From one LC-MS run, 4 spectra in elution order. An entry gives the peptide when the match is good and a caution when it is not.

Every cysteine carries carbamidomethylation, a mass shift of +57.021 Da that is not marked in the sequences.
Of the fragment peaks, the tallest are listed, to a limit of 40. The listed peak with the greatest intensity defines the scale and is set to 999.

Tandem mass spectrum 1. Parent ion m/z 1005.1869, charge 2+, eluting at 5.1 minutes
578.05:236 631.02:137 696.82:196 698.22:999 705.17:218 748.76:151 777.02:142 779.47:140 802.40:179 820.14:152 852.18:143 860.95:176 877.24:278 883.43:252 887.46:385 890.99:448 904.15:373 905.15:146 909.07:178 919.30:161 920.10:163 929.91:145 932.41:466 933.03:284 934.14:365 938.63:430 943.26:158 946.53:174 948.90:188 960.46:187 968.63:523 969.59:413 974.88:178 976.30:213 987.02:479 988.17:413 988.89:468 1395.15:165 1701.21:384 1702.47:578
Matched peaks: no ion series assigned
Best candidate: none found

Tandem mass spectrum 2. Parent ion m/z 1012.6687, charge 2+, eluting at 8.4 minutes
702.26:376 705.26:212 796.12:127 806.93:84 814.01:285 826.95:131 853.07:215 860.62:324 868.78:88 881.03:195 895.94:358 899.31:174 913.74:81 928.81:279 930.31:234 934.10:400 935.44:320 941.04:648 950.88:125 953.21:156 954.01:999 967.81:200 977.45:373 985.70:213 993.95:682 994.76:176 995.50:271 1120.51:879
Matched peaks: no ion series assigned
Best candidate: no peptide assigned

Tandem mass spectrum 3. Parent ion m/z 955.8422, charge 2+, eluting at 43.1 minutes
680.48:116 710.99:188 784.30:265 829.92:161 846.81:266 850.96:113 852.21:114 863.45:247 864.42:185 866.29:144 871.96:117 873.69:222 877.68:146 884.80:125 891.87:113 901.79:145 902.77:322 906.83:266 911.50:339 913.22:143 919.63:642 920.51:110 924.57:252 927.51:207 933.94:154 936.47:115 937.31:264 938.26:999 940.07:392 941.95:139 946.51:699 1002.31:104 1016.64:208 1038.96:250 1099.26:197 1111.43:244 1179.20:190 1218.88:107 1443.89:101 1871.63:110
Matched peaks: no ion series assigned
Best candidate: unidentified

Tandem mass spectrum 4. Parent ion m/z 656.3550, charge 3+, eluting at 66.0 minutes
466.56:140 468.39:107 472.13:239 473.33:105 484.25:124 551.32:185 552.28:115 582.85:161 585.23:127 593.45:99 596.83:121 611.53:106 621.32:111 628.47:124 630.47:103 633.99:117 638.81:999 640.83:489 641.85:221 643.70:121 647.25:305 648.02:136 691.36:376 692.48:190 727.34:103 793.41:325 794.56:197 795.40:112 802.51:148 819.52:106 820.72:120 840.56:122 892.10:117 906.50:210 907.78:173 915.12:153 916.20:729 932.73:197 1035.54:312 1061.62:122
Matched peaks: no ion series assigned
Best candidate: no reliable match

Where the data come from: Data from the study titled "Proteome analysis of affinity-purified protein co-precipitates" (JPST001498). The sample was sourced from Mus musculus. The study searched for the phosphatase that dephosphorylates PKA-phosphorylated JMJD1A during beige adipogenesis. FLAG-tagged human JMJD1A or an empty vector was expressed in 3T3-L1 pre-adipocytes, and JMJD1A complexes were tandem affinity purified and analysed by LC-MS/MS to identify interacting proteins. Retrovirally transduced 3T3-L1 pre-adipocytes; tandem immunoprecipitation with anti-FLAG then anti-human JMJD1A antibodies; eluted proteins analysed by LC-MS/MS on an LTQ Orbitrap Elite with spectrum counting. Sample details: strain: 3T3-L1; material: pre-adipocyte cells; treatment: empty vector control; extract: tandem affinity purification (anti-FLAG then anti-JMJD1A). Proteolysis: trypsin. The instrument in this experiment was LTQ Orbitrap Elite. The fragment scans are low resolution (about ±0.5 m/z).